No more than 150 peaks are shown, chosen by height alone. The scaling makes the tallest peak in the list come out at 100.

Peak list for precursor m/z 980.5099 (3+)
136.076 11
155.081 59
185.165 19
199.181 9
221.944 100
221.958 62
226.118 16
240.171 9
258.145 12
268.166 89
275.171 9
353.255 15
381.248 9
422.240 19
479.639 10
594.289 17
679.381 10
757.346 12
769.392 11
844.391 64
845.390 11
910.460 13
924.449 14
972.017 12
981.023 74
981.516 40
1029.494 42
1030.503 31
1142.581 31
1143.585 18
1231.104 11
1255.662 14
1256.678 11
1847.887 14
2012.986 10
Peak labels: 275.171: y(2), 422.240: y(3), 594.289: y(5), 757.346: y(6), 844.391: y(7), 1029.494: y(8), 1142.581: y(9), 1255.662: y(10), 258.145: y(2)-NH3, 185.165: a(2), 268.166: int(LPG), 381.248: int(LPGL), 136.076: immonium Y, 845.390: y(7) isotope, 1030.503: y(8) isotope, 1143.585: y(9) isotope
Suggested sequence: VLPGLLGGSADLASSNMTLLK[+57.0215]SYGDFQK, 40%; something unlisted, 60%
Observed mass: 2938.508 Da

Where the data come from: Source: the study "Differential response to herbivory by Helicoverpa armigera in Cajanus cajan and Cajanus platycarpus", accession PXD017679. Taxonomy: Cajanus cajan. Cleaved with trypsin. Tandem mass spectra were obtained on Q Exactive HF.